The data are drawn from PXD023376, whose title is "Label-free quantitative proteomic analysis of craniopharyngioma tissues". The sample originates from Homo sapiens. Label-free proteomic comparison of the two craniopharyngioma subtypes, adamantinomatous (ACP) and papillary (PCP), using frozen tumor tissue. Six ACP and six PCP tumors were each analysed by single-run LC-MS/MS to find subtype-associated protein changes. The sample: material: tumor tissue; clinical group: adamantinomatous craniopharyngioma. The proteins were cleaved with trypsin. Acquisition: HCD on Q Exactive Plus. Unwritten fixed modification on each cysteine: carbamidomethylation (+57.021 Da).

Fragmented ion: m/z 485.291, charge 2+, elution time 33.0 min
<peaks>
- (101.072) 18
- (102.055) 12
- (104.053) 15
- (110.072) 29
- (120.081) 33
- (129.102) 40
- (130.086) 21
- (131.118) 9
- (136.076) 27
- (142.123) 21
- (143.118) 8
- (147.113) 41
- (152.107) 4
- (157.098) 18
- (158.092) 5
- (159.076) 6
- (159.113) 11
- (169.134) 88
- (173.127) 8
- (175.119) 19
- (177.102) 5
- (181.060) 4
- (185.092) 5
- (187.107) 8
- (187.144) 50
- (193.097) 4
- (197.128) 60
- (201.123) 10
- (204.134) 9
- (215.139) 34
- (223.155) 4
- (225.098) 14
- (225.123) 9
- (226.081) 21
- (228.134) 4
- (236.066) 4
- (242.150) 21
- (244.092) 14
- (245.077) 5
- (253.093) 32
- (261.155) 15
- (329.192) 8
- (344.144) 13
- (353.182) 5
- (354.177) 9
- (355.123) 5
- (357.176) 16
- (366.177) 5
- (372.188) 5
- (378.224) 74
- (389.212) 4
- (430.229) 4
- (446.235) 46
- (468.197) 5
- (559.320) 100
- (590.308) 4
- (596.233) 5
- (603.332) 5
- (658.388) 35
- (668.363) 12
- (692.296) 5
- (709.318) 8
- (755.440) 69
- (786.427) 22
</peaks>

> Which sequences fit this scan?
1) ITPVIGQGGK [99%]

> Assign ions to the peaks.
y(1) 147.113, y(2) 204.134, y(3) 261.155, y(4) 389.212, y(5) 446.235, y(6) 559.320, y(7) 658.388, y(8) 755.440, y(8)(2+) 378.224, b(2) 215.139, y(1)-18 129.102, y(1)-17 130.086, y(2)-17 187.107, y(4)-17 372.188, b(2)-18 197.128, a(2) 187.144, imm. Q 101.072

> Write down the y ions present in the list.
y1, y2, y3, y4, y5, y6, y7 and y8.

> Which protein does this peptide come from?
High affinity cAMP-specific and IBMX-insensitive 3',5'-cyclic phosphodiesterase 8B (PDE8B, O95263), residues 361 to 370.